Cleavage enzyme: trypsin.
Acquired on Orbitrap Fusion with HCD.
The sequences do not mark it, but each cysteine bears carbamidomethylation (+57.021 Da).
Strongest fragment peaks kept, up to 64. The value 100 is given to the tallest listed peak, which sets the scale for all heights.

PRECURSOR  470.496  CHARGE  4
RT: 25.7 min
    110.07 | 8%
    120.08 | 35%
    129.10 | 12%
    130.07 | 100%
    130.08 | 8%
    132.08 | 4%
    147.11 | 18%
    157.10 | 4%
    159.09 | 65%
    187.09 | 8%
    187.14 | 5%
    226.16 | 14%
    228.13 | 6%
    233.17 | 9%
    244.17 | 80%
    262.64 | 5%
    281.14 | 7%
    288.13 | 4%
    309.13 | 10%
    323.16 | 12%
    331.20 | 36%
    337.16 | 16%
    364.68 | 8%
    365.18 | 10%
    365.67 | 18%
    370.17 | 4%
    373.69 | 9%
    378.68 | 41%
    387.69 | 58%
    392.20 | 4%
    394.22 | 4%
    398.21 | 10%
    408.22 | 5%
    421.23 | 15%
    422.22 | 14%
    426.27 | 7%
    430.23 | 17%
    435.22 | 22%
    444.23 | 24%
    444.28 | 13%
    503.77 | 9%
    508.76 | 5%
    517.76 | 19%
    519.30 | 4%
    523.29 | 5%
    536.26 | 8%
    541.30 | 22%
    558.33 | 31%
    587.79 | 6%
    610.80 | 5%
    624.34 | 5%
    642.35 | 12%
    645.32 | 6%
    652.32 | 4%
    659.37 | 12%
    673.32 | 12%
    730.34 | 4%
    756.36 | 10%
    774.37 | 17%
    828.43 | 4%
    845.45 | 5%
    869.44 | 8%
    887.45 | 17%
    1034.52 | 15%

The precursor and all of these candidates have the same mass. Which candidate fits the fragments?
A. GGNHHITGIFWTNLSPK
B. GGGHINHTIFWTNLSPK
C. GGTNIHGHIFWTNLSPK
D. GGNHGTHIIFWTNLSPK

B - GGGHINHTIFWTNLSPK. Matching the b and y ions to the spectrum gives 14 for A, 19 for B, 14 for C and 14 for D.

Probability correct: 0.99
Assignments:
- 147.11: y1
- 244.17: y2
- 331.20: y3
- 444.28: y4
- 558.33: y5
- 659.37: y6
- 845.45: y7
- 309.13: b4
- 422.22: b5
- 536.26: b6
- 673.32: b7
- 337.16: b7^2+
- 774.37: b8
- 387.69: b8^2+
- 887.45: b9
- 444.23: b9^2+
- 1034.52: b10
- 517.76: b10^2+
- 610.80: b11^2+
- 129.10: y1-H2O
- 130.08: y1-NH3
- 226.16: y2-H2O
- 157.10: y3-H2O^2+
- 426.27: y4-H2O
- 541.30: y5-NH3
- 642.35: y6-NH3
- 828.43: y7-NH3
- 756.36: b8-H2O
- 378.68: b8-H2O^2+
- 869.44: b9-H2O
- 435.22: b9-H2O^2+
- 508.76: b10-H2O^2+
- 652.32: b12-H2O^2+
- 281.14: a4
- 394.22: a5
- 645.32: a7
- 228.13: internal IN
- 288.13: internal WT
- 110.07: imm. H
- 120.08: imm. F
- 159.09: imm. W